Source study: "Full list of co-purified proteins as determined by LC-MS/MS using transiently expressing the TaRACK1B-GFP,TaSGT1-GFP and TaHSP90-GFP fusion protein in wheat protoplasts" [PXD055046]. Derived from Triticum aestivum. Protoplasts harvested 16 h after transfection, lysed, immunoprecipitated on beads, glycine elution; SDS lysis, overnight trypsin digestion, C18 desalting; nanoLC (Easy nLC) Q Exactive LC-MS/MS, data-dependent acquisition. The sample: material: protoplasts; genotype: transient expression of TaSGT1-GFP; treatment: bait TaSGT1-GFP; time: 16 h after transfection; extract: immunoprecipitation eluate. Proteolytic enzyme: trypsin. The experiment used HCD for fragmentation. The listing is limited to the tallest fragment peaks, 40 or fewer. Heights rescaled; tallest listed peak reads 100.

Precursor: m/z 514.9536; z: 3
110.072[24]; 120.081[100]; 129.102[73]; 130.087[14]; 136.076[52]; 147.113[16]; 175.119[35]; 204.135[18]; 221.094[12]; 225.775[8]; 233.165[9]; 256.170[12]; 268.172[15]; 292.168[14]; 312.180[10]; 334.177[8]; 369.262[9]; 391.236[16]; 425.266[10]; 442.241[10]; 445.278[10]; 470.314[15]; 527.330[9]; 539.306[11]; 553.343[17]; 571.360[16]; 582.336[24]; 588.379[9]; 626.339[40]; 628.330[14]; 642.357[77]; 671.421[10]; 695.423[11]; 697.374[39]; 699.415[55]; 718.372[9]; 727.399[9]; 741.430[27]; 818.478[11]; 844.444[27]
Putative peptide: RVITTQFASNIHR - 0.99
Elemental formula: C67H111N23O19
Error: -2.4 ppm
Backbone bonds with an ion: 10 of 12
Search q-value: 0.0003
Measured neutral mass: 1541.839 Da
Order not fixed by the main ion series: R1-I3
What each peak is:
b2-NH3^2	120.081
b6	699.415
y5	626.339
y6	697.374
y1	175.119
y7	844.444
imm. H	110.072
b5-H2O	553.343
b5	571.360
b4	470.314
y4	539.306
y3	425.266
a6	671.421
y2	312.180
b3	369.262